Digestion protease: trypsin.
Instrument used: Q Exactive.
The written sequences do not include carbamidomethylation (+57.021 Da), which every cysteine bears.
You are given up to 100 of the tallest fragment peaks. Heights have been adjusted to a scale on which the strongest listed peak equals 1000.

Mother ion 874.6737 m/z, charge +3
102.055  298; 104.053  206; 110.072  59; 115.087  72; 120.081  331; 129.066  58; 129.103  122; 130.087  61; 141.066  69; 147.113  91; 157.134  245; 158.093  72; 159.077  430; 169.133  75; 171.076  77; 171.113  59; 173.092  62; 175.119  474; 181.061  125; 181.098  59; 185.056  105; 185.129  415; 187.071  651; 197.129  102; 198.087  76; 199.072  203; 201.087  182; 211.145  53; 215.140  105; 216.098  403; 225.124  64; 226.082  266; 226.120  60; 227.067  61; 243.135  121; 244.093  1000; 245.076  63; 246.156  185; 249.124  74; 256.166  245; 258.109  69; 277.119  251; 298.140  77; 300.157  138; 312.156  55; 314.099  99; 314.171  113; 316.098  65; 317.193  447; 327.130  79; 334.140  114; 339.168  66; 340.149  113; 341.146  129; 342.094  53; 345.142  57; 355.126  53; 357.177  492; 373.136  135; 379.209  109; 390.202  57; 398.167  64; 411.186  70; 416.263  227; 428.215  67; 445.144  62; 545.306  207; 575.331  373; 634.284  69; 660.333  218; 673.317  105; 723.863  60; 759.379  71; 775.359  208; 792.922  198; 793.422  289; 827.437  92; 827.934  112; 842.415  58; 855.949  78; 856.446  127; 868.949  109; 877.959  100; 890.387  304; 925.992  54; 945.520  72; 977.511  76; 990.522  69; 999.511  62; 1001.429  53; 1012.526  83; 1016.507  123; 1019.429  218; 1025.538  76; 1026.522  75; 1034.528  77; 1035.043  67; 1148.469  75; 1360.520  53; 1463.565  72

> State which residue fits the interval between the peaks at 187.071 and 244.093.
Subtraction gives 57.022, which matches the residue mass of glycine (G) (57.021).

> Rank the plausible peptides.
DAGEFELEGLMS[Phospho]DEEDDDEVAAR, 99%

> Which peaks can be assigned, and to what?
175.119 → y1
246.156 → y2
317.193 → y3
416.263 → y4
545.306 → y5
660.333 → y6
775.359 → y7
890.387 → y8
1019.429 → y9
1148.469 → y10
187.071 → b2
244.093 → b3
373.136 → b4
158.093 → y1-NH3
1463.565 → y13-H3PO4
226.082 → b3-H2O
355.126 → b4-H2O
159.077 → a2
216.098 → a3
345.142 → a4
129.066 → internal AG
171.113 → internal GL
215.140 → internal EL-CO
225.124 → internal EL-H2O
227.067 → internal DE-H2O
243.135 → internal EL
245.076 → internal DE
249.124 → internal EF-CO
258.109 → internal AGE
277.119 → internal EF
300.157 → internal LEG
334.140 → internal GEF
390.202 → internal FEL
102.055 → immonium E
104.053 → immonium M
120.081 → immonium F